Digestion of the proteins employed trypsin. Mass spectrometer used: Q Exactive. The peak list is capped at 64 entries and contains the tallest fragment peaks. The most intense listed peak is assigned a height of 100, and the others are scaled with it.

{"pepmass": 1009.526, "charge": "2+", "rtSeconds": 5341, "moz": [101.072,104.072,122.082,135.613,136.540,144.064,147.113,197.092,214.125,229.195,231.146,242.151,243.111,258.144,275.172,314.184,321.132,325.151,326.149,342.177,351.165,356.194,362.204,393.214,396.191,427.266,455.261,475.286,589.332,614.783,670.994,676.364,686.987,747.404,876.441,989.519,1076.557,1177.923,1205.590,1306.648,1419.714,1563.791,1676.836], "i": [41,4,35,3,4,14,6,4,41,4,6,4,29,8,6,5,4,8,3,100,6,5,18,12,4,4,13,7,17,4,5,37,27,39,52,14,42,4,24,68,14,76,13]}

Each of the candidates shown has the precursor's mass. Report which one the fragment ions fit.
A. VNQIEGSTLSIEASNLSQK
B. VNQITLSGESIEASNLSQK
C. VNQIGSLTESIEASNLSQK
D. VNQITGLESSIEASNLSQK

Choose C, VNQIGSLTESIEASNLSQK.

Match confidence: confident, 99%
Marked peaks:
- 342.18: b3
- 1563.79: y15
- 1306.65: y12
- 876.44: y8
- 1076.56: y10
- 101.07: imm. Q
- 747.40: y7
- 676.36: y6
- 243.11: int(NQ)
- 1205.59: y11
- 362.20: y3
- 589.33: y5
- 989.52: y9
- 1419.71: y13
- 455.26: b4
- 325.15: b3-NH3
- 258.14: y2-NH3
- 475.29: y4
- 275.17: y2
- 147.11: y1
- 356.19: int(NQI)
- 314.18: a3
- 427.27: a4
- 242.15: int(QI)
- 197.09: b2-NH3